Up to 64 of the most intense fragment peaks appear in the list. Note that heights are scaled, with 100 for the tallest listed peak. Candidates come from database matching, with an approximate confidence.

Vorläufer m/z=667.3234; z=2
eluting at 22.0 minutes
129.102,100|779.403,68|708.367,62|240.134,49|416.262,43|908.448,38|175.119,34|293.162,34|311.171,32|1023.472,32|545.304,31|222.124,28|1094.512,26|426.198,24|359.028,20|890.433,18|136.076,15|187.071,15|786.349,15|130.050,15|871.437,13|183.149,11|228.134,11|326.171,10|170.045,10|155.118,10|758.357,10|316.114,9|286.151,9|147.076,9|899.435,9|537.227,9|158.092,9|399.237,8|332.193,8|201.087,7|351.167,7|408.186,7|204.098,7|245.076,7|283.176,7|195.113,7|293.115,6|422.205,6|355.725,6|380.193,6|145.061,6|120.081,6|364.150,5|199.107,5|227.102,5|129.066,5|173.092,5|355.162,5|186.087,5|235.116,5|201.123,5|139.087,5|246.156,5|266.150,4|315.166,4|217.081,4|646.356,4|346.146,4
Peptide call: (pyro)-QKADEAYEIGAR (0.99)
Modifications: cyclisation to pyroglutamate on the N-terminus | Elemental formula: C57H88N16O21 | Monoisotopic mass: 1332.6310 Da | Error: +0.9 ppm | Backbone bonds with an ion: 9 of 11 | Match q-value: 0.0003 | Order taken from the database: Q1-K2, I9-G10
Annotated peaks:
779.40,y7
708.37,y6
240.13,b2
416.26,y4
908.45,y8
175.12,y1
293.16,b3-H2O
311.17,b3
1023.47,y9
545.30,y5
222.12,b2-H2O
1094.51,y10
426.20,b4
890.43,y8-H2O
136.08,Imm-Y
187.07,internal-AD
316.11,internal-ADE
286.15,y3-NH3
537.23,b5-H2O
158.09,y1-NH3
399.24,y4-NH3
201.09,internal-EA
408.19,b4-H2O
245.08,internal-DE
283.18,a3
293.12,internal-YE
364.15,internal-EAY
129.07,internal-GA
173.09,internal-EA-CO
246.16,y2
315.17,internal-KAD
217.08,internal-DE-CO

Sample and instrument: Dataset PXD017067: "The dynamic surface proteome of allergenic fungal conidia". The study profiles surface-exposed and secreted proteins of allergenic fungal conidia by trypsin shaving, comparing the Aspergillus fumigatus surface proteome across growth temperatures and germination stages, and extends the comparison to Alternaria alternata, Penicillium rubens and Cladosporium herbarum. The protease used was trypsin. Analysis was carried out on Q Exactive.